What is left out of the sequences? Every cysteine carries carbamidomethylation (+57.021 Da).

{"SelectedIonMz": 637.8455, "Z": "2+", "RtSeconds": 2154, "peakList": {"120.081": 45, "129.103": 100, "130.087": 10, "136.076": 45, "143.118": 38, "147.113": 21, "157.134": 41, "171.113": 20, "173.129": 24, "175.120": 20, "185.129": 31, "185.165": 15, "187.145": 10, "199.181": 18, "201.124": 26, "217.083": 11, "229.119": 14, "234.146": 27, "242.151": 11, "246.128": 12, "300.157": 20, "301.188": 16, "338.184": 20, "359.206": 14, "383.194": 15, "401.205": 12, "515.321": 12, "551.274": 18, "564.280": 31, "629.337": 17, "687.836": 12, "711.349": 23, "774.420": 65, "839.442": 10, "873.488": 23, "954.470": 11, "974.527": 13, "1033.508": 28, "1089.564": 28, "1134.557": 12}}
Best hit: LADTVCVTLGPK via the M+1 peak
ID confidence: 90%
Chemical formula: C55H96N14O18S; Calculated monoisotopic mass: 1272.6748 Da; Intensity explained: 42%; Precursor neutral mass: 1273.676 Da (M+1 peak); Order taken from the database: L1-A2, C6-V7, T8-L9, G10-P11
Peak assignments: y1-18 129.103, y7 774.420, a2 157.134, b2 185.129, y10 1089.564, y8 873.488, y1 147.113, b3 300.157, y3 301.188, b4-18 383.194, y5 515.321, b4 401.205, y1-17 130.087
Another precursor seems to contribute: AVFDKFPEYR (2+, m/z 636.32): b2 171.113, y1 175.120, y2 338.184, y4 564.280, y5 711.349, y6 839.442, y7 954.470

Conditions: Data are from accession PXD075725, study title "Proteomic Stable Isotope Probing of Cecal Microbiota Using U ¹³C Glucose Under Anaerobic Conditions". Digest: trypsin. Acquisition: HCD on Orbitrap Fusion Lumos.